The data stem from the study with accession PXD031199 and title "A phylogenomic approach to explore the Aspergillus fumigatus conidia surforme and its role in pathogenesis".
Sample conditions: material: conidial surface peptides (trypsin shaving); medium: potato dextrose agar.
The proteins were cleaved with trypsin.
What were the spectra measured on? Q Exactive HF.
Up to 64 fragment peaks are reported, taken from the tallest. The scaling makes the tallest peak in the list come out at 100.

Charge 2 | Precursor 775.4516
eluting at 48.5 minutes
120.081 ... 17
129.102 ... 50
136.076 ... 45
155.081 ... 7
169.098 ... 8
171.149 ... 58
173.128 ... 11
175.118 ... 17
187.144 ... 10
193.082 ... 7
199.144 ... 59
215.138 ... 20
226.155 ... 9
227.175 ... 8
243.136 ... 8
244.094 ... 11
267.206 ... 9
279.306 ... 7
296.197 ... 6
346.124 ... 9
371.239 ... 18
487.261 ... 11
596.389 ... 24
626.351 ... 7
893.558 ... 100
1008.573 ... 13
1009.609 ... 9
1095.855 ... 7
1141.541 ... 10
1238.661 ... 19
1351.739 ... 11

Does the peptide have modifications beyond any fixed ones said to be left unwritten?
No, nothing to report.

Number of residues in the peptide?
The peptide has 14 residues.

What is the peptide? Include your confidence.
#1 VVITEDPSLPKPVR (0.99)

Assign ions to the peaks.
{"a2": 171.149, "y1": 175.118, "IT-28 internal": 187.144, "b2": 199.144, "IT internal": 215.138, "PK internal": 226.155, "TED internal": 346.124, "y3": 371.239, "y5": 596.389, "y8": 893.558, "y9": 1008.573, "y11": 1238.661, "y12": 1351.739}

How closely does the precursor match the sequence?
The mass error is +0.7 ppm, as the calculated m/z is 775.4510.

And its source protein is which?
asparagine--tRNA ligase (ALT_4323, A0AAN4PI64, Aspergillus lentulus), residues 114 to 127; number of other genes with the same peptide: 3.

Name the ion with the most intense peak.
That peak, m/z 893.558, is y8: the last 8 residues (PSLPKPVR), charge 1+.